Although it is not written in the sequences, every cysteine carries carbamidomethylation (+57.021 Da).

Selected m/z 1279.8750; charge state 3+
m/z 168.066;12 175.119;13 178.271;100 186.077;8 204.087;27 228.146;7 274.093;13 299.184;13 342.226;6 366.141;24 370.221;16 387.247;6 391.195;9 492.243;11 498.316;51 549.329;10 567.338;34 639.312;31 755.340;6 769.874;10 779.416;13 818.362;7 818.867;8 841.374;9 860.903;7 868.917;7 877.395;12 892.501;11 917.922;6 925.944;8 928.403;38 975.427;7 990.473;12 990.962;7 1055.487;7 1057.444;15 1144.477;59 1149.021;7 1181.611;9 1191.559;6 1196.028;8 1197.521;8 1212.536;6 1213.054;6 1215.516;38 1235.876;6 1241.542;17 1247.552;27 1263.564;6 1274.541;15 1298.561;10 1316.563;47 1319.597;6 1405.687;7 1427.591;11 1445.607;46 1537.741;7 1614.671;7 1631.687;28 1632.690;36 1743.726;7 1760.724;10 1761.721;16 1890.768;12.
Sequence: RAAAKS[+79.9663]PDLSNQNSDQANEEWETASESSDFTSER - confident, 99%
Molecular formula: C152H234N47O68P; Theoretical neutral mass: 3836.6035 Da; Intensity explained: 63%; Backbone bonds with an ion: 21 of 33; Order not fixed by the main ion series: R1-A2, S6-D8, S10-N11, Q12-D15, Q16-E19, S28-D29, S32-E33
Matched peaks:
1144.477,y10
498.316,b5
1316.563,y12
1445.607,y13
928.403,y8
1215.516,y11
1632.690,y14 isotope
567.338,b6-H3PO4
639.312,y5
1631.687,y14
1761.721,y31-NH3++
370.221,b4
1057.444,y9
779.416,b8-H3PO4
299.184,b3
175.119,y1
990.473,b9
877.395,b8
1427.591,y13-H2O
892.501,b9-H3PO4
492.243,y4
1298.561,y12-H2O
1760.724,y15
391.195,y3
841.374,y7
925.944,b18-H3PO4++
818.867,b15++ isotope
1537.741,b15-H3PO4
868.917,b17-H3PO4++
1614.671,y14-NH3
818.362,b15++
228.146,b2
1213.054,b22-H3PO4++ isotope
1191.559,b11
342.226,a4
1212.536,b22-H3PO4++

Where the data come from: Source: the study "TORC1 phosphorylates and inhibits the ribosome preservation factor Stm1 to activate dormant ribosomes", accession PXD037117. The study covers Saccharomyces cerevisiae and Homo sapiens. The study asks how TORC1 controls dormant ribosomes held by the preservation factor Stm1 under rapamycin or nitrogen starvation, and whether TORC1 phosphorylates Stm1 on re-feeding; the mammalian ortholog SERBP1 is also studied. Sample details: extract: phosphopeptides (Fe(III)-IMAC enrichment). What were the spectra measured on? Orbitrap Fusion Lumos.